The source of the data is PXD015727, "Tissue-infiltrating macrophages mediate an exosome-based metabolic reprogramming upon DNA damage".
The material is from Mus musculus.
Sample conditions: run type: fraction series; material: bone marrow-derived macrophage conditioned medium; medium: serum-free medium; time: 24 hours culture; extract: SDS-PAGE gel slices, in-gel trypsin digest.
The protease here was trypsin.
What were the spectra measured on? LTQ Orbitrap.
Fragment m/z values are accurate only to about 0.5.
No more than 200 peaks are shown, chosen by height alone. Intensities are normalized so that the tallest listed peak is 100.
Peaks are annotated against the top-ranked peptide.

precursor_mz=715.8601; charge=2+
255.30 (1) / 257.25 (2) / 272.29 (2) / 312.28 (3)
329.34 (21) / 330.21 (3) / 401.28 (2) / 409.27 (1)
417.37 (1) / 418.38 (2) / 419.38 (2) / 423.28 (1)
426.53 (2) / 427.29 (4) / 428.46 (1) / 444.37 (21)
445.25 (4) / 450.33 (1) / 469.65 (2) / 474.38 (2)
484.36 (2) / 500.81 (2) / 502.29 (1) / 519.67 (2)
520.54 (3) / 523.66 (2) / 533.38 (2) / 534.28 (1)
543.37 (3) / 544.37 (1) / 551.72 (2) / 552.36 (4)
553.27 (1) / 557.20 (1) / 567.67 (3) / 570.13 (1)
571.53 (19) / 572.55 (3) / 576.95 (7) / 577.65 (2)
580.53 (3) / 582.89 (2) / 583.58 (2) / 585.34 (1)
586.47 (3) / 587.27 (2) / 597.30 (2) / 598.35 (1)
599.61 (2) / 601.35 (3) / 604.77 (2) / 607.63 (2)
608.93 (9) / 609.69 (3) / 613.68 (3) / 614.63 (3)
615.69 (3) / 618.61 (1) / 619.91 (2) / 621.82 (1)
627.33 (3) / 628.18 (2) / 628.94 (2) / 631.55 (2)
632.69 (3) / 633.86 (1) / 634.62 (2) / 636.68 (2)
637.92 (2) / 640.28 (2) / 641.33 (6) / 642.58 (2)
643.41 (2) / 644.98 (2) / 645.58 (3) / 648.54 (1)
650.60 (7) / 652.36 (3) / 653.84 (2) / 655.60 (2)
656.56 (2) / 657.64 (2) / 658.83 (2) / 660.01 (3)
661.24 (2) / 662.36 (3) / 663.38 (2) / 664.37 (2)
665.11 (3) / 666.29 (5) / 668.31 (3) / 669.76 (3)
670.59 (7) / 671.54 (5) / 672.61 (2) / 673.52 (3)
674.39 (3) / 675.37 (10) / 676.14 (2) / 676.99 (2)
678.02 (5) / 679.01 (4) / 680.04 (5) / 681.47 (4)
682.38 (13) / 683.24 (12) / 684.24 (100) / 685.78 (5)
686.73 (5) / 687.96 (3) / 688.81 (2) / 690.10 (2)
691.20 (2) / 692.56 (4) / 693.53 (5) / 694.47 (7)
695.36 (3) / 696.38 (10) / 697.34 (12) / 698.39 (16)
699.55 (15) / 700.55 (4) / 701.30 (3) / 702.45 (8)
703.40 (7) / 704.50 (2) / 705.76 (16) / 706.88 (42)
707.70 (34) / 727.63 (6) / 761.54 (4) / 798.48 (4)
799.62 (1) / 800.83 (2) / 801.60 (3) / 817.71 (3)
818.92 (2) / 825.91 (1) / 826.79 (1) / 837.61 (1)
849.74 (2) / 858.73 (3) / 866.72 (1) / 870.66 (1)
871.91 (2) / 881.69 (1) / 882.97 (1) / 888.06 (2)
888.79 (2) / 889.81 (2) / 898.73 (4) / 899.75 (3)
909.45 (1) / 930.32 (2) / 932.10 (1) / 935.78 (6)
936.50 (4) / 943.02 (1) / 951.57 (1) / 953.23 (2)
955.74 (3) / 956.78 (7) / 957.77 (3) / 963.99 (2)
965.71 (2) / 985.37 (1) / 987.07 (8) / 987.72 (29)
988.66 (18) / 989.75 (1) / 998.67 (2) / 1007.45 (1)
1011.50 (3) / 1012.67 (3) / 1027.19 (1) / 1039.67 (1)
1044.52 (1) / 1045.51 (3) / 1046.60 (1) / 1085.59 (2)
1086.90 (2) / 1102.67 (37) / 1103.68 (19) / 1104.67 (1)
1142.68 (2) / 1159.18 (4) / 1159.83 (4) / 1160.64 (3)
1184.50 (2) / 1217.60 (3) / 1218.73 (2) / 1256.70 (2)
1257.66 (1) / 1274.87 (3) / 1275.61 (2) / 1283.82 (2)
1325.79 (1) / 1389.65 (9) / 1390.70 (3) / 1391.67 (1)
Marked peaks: y5 = 670.59; y8 = 987.72; y9 = 1102.67; b3 = 329.34; b4 = 444.37; b5 = 543.37; b7 = 761.54; b10 = 1159.83; b3-17 = 312.28; b4-17 = 427.29; b10-17 = 1142.68; b10-18^2+ = 571.53; a6 = 586.47; parent-18^2+ = 706.88; b4-17 iso1 = 428.46; b4 iso1 = 445.25; b5 iso1 = 544.37; y8 iso1 = 988.66; y9 iso1 = 1103.68; b10 iso1 = 1160.64
ID: RGN[+0.9840]DVAFHFNPR
Assignment confidence: confident, 99%
Elemental formula: C63H91N21O18 | Calculated monoisotopic mass: 1429.6851 Da | Precursor error: +14.4 ppm | Bonds covered: 5 of 11 | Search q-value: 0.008 | Source protein: Galectin-3 (Lgals3, P16110) | Protein positions: 165-176 | Protein's organism: Mus musculus | Precursor neutral mass: 1429.706 Da | Stretches of unproven order: R1-N3, A6-F7, H8-N10, P11-R12